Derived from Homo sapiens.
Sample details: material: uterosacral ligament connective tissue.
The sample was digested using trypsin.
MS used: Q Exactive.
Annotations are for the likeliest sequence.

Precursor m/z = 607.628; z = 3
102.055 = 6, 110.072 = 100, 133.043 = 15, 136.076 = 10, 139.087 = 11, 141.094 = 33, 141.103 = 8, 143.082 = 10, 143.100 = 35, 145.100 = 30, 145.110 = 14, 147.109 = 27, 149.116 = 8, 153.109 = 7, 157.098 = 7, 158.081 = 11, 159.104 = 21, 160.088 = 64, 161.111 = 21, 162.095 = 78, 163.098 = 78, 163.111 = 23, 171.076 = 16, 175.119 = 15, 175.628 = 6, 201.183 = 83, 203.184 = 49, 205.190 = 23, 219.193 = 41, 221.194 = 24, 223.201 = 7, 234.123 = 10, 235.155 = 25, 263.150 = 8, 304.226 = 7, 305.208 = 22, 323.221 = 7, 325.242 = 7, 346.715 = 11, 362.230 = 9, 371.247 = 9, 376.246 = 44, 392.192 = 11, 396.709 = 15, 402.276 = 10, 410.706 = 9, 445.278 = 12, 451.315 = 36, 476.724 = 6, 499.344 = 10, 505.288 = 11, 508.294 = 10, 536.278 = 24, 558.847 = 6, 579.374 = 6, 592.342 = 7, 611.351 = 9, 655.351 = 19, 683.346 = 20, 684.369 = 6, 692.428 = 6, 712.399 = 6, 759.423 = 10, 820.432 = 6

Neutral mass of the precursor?
The calculation (m/z − 1.00728) × 3 returns 1819.862 Da.

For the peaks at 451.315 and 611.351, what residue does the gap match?
Delta = 160.036; match: cysteine (C) with carbamidomethylation (residue mass 160.031).

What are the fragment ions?
y1 +K(itraq8) 451.315; y2 +C(cam) 611.351; y3 +T 712.399; b1 +(itraq8)-A 376.246; b2 +C(cam) 536.278; b3 +F 683.346; b4^2 +H 410.706; a3 655.351; imm. E 102.055; imm. H 110.072; imm. C(cam) 133.043

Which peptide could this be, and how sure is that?
  (itraq8)-AC(cam)FHC(cam)ETC(cam)K(itraq8) [very high, 99%]

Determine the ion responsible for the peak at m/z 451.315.
Peak m/z 451.315 -> y1: the last residue (K), charge 1+.

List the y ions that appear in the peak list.
y1, y2 and y3.